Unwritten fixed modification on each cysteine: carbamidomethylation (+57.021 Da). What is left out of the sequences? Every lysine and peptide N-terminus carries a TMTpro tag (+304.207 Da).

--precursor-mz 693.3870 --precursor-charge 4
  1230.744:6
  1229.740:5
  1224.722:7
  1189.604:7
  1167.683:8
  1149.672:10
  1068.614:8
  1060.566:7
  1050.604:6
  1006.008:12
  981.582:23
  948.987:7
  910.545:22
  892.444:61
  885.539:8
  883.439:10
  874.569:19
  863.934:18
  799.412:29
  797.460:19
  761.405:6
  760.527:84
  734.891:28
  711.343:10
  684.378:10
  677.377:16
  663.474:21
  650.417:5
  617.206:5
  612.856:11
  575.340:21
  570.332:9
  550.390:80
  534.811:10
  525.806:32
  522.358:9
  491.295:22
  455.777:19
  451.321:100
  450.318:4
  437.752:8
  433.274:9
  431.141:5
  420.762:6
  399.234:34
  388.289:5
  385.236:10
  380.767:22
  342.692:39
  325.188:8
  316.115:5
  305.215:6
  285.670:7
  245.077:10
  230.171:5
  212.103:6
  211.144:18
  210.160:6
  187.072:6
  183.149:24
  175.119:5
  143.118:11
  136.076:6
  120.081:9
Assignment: QHNILASVGEDEEGINPLVK, 0.99
Modified residues: only the fixed ones
Elemental formula: C109[13C]14H202N28[15N]4O39
Calculated monoisotopic mass: 2769.5158 Da
Error: +1.1 ppm
Share of listed intensity explained: 86%
Protein: Vacuolar protein sorting-associated protein 11 homolog (Vps11, Q91W86)
Species: Mus musculus
Assigned peaks: 451.321 y1, 550.390 y2, 663.474 y3, 760.527 y4, 380.767 y4(2+), 874.569 y5, 433.274 b1, 570.332 b2, 285.670 b2(2+), 684.378 b3, 342.692 b3(2+), 797.460 b4, 399.234 b4(2+), 910.545 b5, 455.777 b5(2+), 981.582 b6, 491.295 b6(2+), 1068.614 b7, 534.811 b7(2+), 1167.683 b8, 612.856 b9(2+), 677.377 b10(2+), 734.891 b11(2+), 799.412 b12(2+), 863.934 b13(2+), 892.444 b14(2+), 948.987 b15(2+), 1006.008 b16(2+), 1050.604 b7-H2O, 525.806 b7-H2O(2+), 1149.672 b8-H2O, 575.340 b8-H2O(2+), 883.439 b14-H2O(2+), 183.149 internal-PL-CO, 187.072 internal-GE, 211.144 internal-PL, 212.103 internal-NP, 245.077 internal-ED, 316.115 internal-EEG, 325.188 internal-INP, 431.141 internal-GEDE, 305.215 intact tag

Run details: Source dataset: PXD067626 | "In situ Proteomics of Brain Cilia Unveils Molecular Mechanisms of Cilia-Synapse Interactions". The sample material stems from Mus musculus. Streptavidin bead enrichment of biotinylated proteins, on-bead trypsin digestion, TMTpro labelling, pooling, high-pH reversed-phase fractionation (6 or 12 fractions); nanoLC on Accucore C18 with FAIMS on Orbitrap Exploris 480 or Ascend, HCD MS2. Conditions of this sample: extract: streptavidin-enriched biotinylated proteins; fraction: fraction 5. The protease here was trypsin. Ions fragmented via HCD.